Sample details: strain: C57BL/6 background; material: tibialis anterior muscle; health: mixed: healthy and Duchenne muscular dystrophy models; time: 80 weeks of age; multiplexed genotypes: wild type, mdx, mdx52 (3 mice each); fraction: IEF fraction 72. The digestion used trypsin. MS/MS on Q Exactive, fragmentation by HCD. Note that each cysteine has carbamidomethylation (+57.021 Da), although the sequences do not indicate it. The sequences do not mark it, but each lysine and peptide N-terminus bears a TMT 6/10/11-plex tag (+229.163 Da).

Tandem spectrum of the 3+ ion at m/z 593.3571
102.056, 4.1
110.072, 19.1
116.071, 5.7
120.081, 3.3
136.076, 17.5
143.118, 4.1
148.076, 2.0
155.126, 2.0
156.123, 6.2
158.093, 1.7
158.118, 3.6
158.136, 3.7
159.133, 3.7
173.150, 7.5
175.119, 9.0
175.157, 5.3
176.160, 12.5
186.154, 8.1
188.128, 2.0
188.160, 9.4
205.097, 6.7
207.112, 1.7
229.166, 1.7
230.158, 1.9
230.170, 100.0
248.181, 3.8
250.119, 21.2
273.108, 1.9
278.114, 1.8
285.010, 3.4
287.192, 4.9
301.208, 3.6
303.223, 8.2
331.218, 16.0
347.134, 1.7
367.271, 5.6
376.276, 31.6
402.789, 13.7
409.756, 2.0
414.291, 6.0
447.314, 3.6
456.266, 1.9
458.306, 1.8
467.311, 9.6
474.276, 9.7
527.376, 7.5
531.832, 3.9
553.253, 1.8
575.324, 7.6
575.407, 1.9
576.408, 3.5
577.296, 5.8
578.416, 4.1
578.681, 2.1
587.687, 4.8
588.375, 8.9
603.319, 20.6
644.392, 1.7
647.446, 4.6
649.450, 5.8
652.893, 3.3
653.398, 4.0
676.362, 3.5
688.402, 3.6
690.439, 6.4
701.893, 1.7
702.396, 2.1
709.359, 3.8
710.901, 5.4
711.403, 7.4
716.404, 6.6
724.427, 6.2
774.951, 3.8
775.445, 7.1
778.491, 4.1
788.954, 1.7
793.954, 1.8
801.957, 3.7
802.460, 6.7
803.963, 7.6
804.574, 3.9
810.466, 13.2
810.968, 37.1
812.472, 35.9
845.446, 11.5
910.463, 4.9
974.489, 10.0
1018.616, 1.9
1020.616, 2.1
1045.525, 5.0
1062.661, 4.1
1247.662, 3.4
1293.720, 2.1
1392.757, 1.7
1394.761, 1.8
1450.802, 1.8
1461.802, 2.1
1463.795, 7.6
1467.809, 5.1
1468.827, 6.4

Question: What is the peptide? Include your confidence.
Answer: TE[Methyl]ELEEAKK [90%]

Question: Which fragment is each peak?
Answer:
- y1, 376.276
- y2++, 367.271
- y3, 804.574
- y3++, 402.789
- y4++, 467.311
- y5, 1062.661
- y5++, 531.832
- y6++, 588.375
- y7++, 652.893
- y8++, 724.427
- b1, 331.218
- b2, 474.276
- b3, 603.319
- b4, 716.404
- b5, 845.446
- b6, 974.489
- b7, 1045.525
- b8++, 701.893
- y4-H2O++, 458.306
- b2-H2O, 456.266
- a1, 303.223
- a3, 575.324
- Imm-E, 102.056
- cleaved tag, 230.170
- y7++ isotope, 653.398
- b8++ isotope, 702.396

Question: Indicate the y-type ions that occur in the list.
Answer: y1, y2, y3, y4, y5, y6, y7 and y8.

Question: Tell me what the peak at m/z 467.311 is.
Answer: The peak at m/z 467.311 is assigned to y4++, which represents the last 4 residues (EAKK), charge 2+.

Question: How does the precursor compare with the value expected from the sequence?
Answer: +3.0 ppm, based on a calculated m/z of 593.3553.